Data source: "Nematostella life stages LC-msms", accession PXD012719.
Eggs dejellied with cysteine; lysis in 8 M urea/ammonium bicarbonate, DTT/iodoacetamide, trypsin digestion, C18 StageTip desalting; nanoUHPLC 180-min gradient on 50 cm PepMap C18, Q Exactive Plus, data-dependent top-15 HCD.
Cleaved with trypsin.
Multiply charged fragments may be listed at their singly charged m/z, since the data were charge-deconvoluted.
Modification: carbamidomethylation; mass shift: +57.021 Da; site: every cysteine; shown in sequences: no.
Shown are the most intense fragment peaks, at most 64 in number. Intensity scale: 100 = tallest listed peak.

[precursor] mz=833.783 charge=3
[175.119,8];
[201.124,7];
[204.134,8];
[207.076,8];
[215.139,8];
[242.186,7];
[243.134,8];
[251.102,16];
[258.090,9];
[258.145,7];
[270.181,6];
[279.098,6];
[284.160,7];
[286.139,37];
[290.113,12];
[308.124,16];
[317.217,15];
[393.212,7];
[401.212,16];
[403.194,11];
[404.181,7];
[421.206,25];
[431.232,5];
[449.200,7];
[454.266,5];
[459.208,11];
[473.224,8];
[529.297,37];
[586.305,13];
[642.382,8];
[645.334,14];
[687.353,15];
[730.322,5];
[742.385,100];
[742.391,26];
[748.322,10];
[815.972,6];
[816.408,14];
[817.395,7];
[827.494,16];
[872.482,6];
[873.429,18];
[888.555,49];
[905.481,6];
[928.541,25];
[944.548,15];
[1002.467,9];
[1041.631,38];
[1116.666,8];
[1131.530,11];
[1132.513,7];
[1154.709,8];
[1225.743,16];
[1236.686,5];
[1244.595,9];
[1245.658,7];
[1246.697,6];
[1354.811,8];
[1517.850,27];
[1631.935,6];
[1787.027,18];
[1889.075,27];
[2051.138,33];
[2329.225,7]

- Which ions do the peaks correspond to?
  - 204.134: y2 +GK
- 317.217: y3 +L
- 529.297: y5 +PD
- 642.382: y6 +L
- 827.494: y8 +GK
- 928.541: y9 +T
- 1041.631: y10 +L
- 1154.709: y11 +I
- 1225.743: y12 +A
- 1517.850: y14 +YE
- 815.972: y15++ +I
- 1787.027: y17 +GV
- 944.548: y18++ +T
- 2051.138: y19 +Y
- 2329.225: y21 +DY
- 286.139: b3 +GLD
- 449.200: b4 +Y
- 258.145: a3
- 421.206: a4
- 270.181: internal-GVI
- 454.266: internal-KLPD

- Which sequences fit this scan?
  {"GLDYYTGVIYEAILTGKLPDLGK": "confident, 99%"}

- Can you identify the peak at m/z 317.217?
  m/z 317.217 is due to y3, that is, the last 3 residues (LGK), charge 1+.

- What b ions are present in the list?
  b3 and b4.

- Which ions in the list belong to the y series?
  y2, y3, y5, y6, y8, y9, y10, y11, y12, y14, y15, y17, y18, y19 and y21.